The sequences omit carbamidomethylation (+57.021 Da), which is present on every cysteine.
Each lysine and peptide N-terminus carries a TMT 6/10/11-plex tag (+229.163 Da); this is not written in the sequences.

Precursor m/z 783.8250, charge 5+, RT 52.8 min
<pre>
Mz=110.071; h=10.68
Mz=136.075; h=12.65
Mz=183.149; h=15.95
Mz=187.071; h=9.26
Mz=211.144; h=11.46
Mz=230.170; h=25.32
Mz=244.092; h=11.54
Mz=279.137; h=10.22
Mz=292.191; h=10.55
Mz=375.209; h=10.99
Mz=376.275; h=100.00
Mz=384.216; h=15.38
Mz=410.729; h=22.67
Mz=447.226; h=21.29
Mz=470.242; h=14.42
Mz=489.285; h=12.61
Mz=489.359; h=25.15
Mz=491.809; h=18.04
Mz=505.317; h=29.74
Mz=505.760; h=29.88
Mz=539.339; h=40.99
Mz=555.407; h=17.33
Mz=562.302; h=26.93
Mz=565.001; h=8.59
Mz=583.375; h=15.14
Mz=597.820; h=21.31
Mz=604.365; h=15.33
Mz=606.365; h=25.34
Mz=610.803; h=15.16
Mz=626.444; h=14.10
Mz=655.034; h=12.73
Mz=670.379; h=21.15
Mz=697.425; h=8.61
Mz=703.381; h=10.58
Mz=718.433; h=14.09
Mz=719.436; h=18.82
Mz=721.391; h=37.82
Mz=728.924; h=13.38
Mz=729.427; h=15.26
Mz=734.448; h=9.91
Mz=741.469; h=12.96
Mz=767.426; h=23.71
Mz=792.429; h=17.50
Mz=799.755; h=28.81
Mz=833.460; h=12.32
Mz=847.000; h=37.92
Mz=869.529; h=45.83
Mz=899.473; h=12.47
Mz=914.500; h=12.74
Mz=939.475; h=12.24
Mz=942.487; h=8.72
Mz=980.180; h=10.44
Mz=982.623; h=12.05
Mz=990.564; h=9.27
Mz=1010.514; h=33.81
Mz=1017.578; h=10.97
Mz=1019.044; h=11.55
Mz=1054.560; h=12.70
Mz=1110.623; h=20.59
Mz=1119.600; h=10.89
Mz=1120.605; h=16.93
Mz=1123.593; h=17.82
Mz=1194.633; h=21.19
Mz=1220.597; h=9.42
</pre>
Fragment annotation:
- 799.755: y20+++
- 899.473: y23+++ +AID
- 942.487: y24+++ +E
- 980.180: y25+++ +L
- 767.426: b5
- 384.216: b5++
- 489.285: b7++ +PL
- 375.209: b5-H2O++
- 110.071: Imm-H
- 230.170: tag ion
Best match: HLDATPLLEAIDPSKDVDGFHPM[Oxidation]NVGNLVLGR (55%); IPEQDQEHTGCLIGCGLGGLKIFEDTVLK (10%)

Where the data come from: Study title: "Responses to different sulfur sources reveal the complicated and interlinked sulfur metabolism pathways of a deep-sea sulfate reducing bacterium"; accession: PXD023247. organism=Oceanidesulfovibrio marinus. Conditions of this sample: run type: fraction series; strain: CS1; material: cells. The digest was prepared with trypsin. The peptide ions were fragmented by HCD; the mass spectrometer was Q Exactive Plus.